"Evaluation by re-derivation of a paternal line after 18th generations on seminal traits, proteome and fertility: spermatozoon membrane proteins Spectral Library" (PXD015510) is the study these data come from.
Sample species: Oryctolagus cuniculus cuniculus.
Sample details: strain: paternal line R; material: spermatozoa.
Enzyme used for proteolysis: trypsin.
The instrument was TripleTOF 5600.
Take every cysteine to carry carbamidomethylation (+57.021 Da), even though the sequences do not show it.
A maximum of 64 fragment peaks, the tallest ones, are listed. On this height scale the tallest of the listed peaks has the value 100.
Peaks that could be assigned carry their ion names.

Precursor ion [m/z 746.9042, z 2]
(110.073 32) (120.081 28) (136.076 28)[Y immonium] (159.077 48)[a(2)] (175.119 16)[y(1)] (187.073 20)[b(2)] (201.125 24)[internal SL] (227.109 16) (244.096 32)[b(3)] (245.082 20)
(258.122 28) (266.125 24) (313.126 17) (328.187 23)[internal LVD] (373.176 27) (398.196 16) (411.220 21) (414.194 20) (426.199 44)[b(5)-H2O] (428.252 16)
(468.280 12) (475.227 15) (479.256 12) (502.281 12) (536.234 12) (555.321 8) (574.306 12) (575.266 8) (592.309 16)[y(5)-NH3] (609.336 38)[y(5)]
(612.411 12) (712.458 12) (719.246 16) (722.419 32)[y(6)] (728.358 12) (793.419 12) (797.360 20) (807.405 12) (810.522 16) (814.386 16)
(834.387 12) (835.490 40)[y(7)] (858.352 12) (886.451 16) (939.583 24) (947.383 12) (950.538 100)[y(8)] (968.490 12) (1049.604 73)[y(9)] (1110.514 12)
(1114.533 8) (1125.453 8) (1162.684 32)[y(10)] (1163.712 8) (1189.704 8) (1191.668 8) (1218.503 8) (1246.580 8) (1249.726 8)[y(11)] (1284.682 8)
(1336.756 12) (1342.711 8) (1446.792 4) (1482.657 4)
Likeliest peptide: DAGSLVDILYSALR
Match confidence: 99%
Modifications: none
Calculated monoisotopic mass: 1491.7933 Da
Mass error: +0.4 ppm
Matched intensity: 46%
Bonds covered: 9 of 13
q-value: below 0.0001
From protein: E3 ubiquitin-protein ligase listerin (LTN1, A0A5F9DJU2)
Protein's organism: Oryctolagus cuniculus
Observed mass: 1491.794 Da
Order not fixed by the main ion series: D1-A2, Y10-L13